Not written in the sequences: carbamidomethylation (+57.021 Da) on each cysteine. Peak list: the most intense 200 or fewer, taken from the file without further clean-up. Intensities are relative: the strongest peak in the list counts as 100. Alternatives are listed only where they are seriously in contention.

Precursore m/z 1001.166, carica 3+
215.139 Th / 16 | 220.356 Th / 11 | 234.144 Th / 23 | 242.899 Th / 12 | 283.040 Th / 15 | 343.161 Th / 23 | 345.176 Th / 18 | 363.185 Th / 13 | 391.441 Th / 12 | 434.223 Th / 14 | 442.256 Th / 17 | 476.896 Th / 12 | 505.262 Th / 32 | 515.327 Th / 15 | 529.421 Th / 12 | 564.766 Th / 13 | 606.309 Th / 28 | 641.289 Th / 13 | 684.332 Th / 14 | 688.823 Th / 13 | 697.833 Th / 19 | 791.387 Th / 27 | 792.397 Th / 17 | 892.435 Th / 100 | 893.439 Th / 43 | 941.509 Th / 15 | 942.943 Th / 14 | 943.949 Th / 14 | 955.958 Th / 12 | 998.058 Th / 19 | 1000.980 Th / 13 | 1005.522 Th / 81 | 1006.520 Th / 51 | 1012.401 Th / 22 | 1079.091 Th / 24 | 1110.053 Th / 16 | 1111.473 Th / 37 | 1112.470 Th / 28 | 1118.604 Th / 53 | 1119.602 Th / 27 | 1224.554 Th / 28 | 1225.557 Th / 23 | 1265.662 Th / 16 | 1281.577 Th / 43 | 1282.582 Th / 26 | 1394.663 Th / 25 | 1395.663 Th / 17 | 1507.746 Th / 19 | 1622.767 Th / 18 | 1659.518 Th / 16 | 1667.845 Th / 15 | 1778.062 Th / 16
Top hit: ELEDICHDVLGLLDNFLITNATAAESK [very high]
Mods: only the fixed ones; Molecular formula: C130H209N33O46S; Calculated monoisotopic mass: 3000.4750 Da; Explained intensity: 75%; From protein: Tyrosine 3-monooxygenase/tryptophan 5-monooxygenase activation protein beta (YWHAB, A0A671XKB9); Position in protein: 89-115; Taxon: Sparus aurata; Neutral mass: 3000.476 Da
Fragment ions:
y2 234.14
y3 363.19
y4 434.22
y5 505.26
y6 606.31
y8 791.39
y9 892.44
y10 1005.52
y11 1118.60
y12 1265.66
b8 1012.40
b9 1111.47
b10 1224.55
b11 1281.58
b11^2 641.29
b12 1394.66
b12^2 697.83
b13 1507.75
b14 1622.77
y3-18 345.18
b12-18^2 688.82
a2 215.14
LDN internal 343.16
y8 iso1 792.40
y9 iso1 893.44
y10 iso1 1006.52
b9 iso1 1112.47
y11 iso1 1119.60
b10 iso1 1225.56
b11 iso1 1282.58
b12 iso1 1395.66

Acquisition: Organism of origin: Sparus aurata. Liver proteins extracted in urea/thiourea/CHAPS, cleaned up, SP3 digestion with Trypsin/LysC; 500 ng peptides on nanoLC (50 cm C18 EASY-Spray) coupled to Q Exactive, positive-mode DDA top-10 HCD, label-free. The sample: material: liver; trial: overcrowding; time: 54 days. Protein cleavage by trypsin. Mass spectrometer used: Q Exactive.